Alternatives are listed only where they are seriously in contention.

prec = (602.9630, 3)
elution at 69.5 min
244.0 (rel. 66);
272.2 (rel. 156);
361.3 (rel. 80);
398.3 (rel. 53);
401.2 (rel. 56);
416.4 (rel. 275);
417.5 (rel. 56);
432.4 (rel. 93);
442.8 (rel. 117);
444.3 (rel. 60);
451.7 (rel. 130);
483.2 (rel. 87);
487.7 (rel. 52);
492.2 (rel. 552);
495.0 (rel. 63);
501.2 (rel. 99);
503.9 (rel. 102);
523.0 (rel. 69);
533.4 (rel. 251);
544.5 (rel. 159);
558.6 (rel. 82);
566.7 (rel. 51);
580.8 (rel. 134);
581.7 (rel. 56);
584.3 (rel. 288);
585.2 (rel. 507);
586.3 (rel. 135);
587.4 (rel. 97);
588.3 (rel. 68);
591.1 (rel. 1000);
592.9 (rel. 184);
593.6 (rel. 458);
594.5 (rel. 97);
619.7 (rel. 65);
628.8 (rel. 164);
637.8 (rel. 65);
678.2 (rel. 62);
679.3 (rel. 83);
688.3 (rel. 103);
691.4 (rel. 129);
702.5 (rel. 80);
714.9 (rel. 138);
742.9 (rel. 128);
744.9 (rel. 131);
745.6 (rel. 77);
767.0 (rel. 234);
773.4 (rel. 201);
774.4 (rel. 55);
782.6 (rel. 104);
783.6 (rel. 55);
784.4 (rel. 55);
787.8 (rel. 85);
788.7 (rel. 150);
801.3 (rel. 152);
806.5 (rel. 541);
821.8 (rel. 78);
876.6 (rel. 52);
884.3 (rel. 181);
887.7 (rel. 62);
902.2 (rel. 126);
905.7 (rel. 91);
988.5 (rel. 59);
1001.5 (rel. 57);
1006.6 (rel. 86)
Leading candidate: DQTNDQVTVDSATATLK
Match confidence: 0.99
Chemical formula: C73H123N21O32 | Precursor mass error: +1.6 ppm | Explained intensity: 44% | Bonds covered: 8 of 16 | Protein match: Isocitrate dehydrogenase [NADP] cytoplasmic (IDP2, P41939) | Taxon: Saccharomyces cerevisiae | Precursor neutral mass: 1805.867 Da
Fragment assignments: 244.0 b2, 361.3 y3, 432.4 y4, 442.8 b8-H2O++, 444.3 y9-H2O++, 451.7 b8++, 492.2 b9-H2O++, 501.2 b9++, 503.9 y10++, 533.4 y5, 544.5 y11-H2O++, 593.6 b11-H2O++, 628.8 b12-H2O++, 637.8 b12++, 679.3 b13-H2O++, 688.3 b13++, 691.4 y7, 714.9 b14-H2O++, 773.4 y15-H2O++ or a7, 782.6 y15++, 801.3 b7, 806.5 y8, 905.7 y9, 988.5 y10-H2O, 1001.5 b9, 1006.6 y10

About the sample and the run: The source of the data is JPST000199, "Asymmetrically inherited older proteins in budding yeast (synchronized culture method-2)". Sample species: Saccharomyces cerevisiae. Recorded for this sample: run type: fraction series; material: mother cells; time: one synchronized cell cycle from virgin G1 cells; fraction: 1. enzyme=trypsin. The measurements were made on LTQ Orbitrap. Expect fragment mass errors of up to 0.5 m/z.